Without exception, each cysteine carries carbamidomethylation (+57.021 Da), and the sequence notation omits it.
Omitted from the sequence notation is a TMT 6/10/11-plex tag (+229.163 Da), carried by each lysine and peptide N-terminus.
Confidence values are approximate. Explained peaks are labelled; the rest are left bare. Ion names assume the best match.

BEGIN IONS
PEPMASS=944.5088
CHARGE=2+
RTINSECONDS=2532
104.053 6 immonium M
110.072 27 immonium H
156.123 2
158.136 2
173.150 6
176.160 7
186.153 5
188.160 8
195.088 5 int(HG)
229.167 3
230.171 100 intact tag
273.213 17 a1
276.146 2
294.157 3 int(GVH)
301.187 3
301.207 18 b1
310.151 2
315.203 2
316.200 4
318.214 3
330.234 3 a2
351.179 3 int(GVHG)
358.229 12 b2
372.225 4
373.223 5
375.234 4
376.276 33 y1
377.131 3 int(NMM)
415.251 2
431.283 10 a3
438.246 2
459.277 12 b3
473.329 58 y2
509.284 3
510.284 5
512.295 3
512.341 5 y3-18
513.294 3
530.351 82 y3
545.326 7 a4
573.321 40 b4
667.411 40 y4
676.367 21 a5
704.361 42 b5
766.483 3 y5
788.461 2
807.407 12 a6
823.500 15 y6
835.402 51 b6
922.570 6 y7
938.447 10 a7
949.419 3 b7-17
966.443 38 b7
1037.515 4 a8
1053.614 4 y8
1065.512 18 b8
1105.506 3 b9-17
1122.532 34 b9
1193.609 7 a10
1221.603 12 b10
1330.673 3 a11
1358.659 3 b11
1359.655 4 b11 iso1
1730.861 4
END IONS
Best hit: AGTNMMMVGVHGPK (prob. 99%)
Modified residues: only the fixed ones
Calculated monoisotopic mass: 1886.9935 Da
Precursor mass error: +5.1 ppm
Share of listed intensity explained: 90%
Cleavages seen: 13 of 13
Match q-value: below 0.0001
Source protein: Filamin-C (Flnc, Q8VHX6)
Taxon: Mus musculus

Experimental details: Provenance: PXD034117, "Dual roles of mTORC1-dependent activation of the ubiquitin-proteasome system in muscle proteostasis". The sample material stems from Mus musculus. Proteomics of mouse muscle with chronic mTORC1 stimulation through muscle-specific Tsc1 deletion, with or without PKB/Akt stimulation, compared with controls. The study tests how mTORC1 drives ubiquitin-proteasome system stimulation and muscle atrophy. Sample details: material: skeletal muscle. Proteolysis was carried out with trypsin. What were the spectra measured on? Q Exactive HF.